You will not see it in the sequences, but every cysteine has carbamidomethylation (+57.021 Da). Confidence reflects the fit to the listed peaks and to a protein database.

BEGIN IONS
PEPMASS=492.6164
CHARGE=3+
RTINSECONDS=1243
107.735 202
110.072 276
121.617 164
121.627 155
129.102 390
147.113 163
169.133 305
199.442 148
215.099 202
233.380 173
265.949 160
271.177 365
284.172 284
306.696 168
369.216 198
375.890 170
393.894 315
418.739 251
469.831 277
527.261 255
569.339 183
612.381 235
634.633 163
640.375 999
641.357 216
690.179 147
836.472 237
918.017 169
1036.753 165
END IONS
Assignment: ALREVAPVLNEHK, firm, 99%
Molecular formula: C65H110N20O19
Monoisotopic mass: 1474.8256 Da
Mass error: +1.2 ppm
Explained intensity: 49%
Peaks accounted for:
* 147.113 = y1
* 284.172 = y2
* 527.261 = y4
* 836.472 = y7
* 418.739 = y7^2+
* 569.339 = b5
* 640.375 = b6
* 369.216 = b7^2+
* 129.102 = y1-H2O
* 612.381 = a6
* 110.072 = immonium H

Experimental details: Taxonomy: Aspergillus brasiliensis CBS 101740. Experimental condition: strain: CBS 101740; material: conidia; treatment: untreated control; dose: 0 J/cm2. The enzyme used for digestion was trypsin. Acquired on Q Exactive HF.